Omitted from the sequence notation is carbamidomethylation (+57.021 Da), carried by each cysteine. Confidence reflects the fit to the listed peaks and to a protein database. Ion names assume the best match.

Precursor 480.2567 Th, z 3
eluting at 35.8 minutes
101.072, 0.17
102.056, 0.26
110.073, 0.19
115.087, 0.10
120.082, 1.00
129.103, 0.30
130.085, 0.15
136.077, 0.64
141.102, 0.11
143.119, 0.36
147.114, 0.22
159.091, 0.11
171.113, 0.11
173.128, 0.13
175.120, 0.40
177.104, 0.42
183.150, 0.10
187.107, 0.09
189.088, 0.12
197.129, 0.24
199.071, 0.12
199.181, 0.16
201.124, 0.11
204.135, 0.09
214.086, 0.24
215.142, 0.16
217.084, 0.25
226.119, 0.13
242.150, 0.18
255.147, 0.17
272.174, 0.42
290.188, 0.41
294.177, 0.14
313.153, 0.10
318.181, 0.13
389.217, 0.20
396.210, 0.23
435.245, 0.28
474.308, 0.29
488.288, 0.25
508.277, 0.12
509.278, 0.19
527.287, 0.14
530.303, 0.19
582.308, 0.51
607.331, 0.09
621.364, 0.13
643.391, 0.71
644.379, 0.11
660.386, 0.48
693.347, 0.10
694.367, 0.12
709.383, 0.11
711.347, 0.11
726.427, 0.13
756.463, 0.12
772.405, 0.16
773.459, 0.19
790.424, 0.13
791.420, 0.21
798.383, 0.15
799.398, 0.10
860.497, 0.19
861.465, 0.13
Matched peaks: y1 +R 175.120 | y2 +P 272.174 | y4 +FY 582.308 | y5 +E 711.347 | y6 +S 798.383 | b5 527.287 | y2-NH3 255.147 | y5-H2O 693.347 | b5-H2O 509.278 | a2 183.150 | internal-PQS 313.153 | Imm-Q 101.072 | Imm-E 102.056 | Imm-F 120.082 | Imm-Y 136.077
Likeliest peptide: IPQSTLSEFYPR selected as M+1
Conf.: fairly confident
Modifications: none; Chemical formula: C66H100N16O20; Monoisotopic mass: 1436.7300 Da; Intensity explained: 32%; Cleavages seen: 6 of 11; Precursor neutral mass: 1437.748 Da (M+1 peak)

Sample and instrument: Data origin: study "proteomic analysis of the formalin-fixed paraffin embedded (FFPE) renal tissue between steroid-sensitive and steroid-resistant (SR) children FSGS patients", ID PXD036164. Sample source (organism): Homo sapiens. Experimental condition: material: kidney biopsy, formalin-fixed paraffin-embedded; clinical group: focal segmental glomerulosclerosis (children). Digestion of the proteins employed trypsin. Spectra were acquired by HCD fragmentation; the instrument was Q Exactive HF.